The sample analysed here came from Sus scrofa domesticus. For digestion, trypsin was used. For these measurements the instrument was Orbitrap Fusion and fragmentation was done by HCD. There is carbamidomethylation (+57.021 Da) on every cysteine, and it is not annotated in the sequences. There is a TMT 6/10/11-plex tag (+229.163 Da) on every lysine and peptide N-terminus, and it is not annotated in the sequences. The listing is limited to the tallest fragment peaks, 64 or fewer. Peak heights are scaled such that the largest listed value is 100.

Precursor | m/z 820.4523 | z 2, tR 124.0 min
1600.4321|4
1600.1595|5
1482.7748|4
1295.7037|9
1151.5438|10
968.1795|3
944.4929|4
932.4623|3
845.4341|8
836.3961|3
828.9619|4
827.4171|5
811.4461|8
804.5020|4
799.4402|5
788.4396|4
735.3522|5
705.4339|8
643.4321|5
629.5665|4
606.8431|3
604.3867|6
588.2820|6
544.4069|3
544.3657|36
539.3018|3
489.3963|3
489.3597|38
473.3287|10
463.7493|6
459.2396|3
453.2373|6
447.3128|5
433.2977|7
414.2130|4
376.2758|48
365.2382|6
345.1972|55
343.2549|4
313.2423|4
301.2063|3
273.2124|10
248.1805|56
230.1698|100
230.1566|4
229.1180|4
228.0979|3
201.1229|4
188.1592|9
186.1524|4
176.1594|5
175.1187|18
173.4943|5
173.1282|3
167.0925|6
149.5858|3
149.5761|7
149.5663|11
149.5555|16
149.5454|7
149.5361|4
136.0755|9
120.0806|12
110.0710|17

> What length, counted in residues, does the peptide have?
The peptide has 10 residues.

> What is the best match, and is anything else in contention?
N[Deamidated]NEFTVTDLK [99%]

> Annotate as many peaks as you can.
120.0806 immonium F, 230.1698 tag ion, 345.1972 b1+, 376.2758 y1+, 459.2396 b2+, 489.3597 y2+, 588.2820 b3+, 604.3867 y3+, 705.4339 y4+, 735.3522 b4+, 804.5020 y5+, 811.4461 precursor-H2O++, 836.3961 b5+, 1151.5438 b8+, 1295.7037 y9+

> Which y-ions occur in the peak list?
y1, y2, y3, y4, y5 and y9.

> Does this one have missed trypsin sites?
Zero.